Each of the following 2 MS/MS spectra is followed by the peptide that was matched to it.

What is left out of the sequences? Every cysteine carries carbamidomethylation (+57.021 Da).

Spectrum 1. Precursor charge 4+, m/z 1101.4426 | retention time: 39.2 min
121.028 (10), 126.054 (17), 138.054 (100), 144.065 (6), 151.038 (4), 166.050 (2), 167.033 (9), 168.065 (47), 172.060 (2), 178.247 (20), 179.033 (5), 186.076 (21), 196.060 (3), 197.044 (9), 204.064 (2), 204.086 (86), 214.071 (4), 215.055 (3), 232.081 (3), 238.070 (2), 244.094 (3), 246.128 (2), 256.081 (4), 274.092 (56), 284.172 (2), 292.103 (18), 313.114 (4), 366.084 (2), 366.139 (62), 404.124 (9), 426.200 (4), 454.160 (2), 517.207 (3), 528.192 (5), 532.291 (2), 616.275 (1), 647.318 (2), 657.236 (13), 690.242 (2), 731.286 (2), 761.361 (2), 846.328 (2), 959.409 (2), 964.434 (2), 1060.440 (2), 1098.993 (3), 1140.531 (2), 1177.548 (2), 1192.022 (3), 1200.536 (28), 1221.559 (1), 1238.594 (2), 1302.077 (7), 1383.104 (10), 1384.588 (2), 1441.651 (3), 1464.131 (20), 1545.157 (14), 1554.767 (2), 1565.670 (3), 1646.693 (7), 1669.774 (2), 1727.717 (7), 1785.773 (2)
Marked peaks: 138.054 -> ox HexNAc fragment | 144.065 -> ox HexNAc fragment | 168.065 -> ox HexNAc-2H2O | 186.076 -> ox HexNAc-H2O | 204.086 -> ox HexNAc | 244.094 -> b2 | 274.092 -> ox NeuAc-H2O | 284.172 -> y2 | 292.103 -> ox NeuAc | 366.139 -> ox HexHexNAc | 404.124 -> b3 | 517.207 -> b4 | 528.192 -> ox Hex2HexNAc | 532.291 -> y4 | 616.275 -> b5 | 647.318 -> y5 | 657.236 -> ox HexHexNAcNeuAc | 761.361 -> y6 | 846.328 -> b7 | 959.409 -> b8 | 1098.993 -> Y0^2+ | 1200.536 -> Y1^2+ | 1221.559 -> y10-NH3 | 1238.594 -> y10 | 1302.077 -> Y2^2+ | 1383.104 -> Y3^2+ | 1464.131 -> Y4^2+ | 1545.157 -> Y5^2+
Sequence: DQCIVDDITYNVN(HexNAc4Hex5NeuAc2)DTFHK via the M+1 peak
Match probability: 0.90
Not ruled out: none close
Formula: C178H277N31O95S
Share of listed intensity explained: 77%
Protein match: Fibronectin (FN1, P02751)
Location: 516-533

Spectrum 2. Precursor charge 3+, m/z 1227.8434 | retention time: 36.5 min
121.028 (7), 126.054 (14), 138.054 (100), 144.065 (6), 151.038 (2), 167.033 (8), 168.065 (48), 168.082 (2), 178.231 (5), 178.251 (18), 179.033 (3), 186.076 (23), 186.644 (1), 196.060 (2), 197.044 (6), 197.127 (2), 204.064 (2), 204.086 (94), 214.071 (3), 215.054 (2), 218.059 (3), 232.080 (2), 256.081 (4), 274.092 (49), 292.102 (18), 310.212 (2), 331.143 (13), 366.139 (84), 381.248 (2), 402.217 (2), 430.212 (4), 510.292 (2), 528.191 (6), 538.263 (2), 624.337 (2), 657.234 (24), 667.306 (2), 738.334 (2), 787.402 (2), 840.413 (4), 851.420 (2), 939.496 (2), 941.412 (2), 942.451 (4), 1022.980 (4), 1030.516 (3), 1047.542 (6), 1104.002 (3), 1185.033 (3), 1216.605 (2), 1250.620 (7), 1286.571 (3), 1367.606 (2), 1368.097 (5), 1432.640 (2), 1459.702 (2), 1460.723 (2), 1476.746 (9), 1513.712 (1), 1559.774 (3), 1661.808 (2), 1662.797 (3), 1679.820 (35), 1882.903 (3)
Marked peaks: 138.054 -> ox HexNAc fragment | 144.065 -> ox HexNAc fragment | 168.065 -> ox HexNAc-2H2O | 186.076 -> ox HexNAc-H2O | 197.127 -> internal-VP | 204.086 -> ox HexNAc | 218.059 -> b2 | 274.092 -> ox NeuAc-H2O | 292.102 -> ox NeuAc | 310.212 -> internal-LVP | 331.143 -> b3 | 366.139 -> ox HexHexNAc | 381.248 -> internal-PVLA | 402.217 -> a4 | 430.212 -> b4 | 510.292 -> internal-PVLAE | 528.191 -> ox Hex2HexNAc | 538.263 -> y4 | 624.337 -> internal-PVLAEN | 657.234 -> ox HexHexNAcNeuAc | 667.306 -> y5 | 738.334 -> y6 | 840.413 -> Y1^2+ | 851.420 -> y7 | 939.496 -> b9 | 1022.980 -> Y3^2+ | 1030.516 -> y9-NH3 | 1047.542 -> y9 | 1104.002 -> Y4^2+ | 1185.033 -> Y5^2+ | 1216.605 -> b11 | 1476.746 -> Y0 | 1679.820 -> Y1 | 1882.903 -> Y2
Sequence: CGLVPVLAENYN(HexNAc4Hex5NeuAc2)K
Match probability: 0.90
Not ruled out: none close
Formula: C149H241N23O81S
Share of listed intensity explained: 82%
Protein match: Serotransferrin (TF, P02787)
Location: 421-433

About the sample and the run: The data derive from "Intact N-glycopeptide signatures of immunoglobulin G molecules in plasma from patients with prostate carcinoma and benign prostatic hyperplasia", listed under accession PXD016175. Sampled organism(s): Homo sapiens. The protein sample was treated with trypsin for digestion. Instrument used: Orbitrap Fusion Lumos. Fragmentation used: HCD.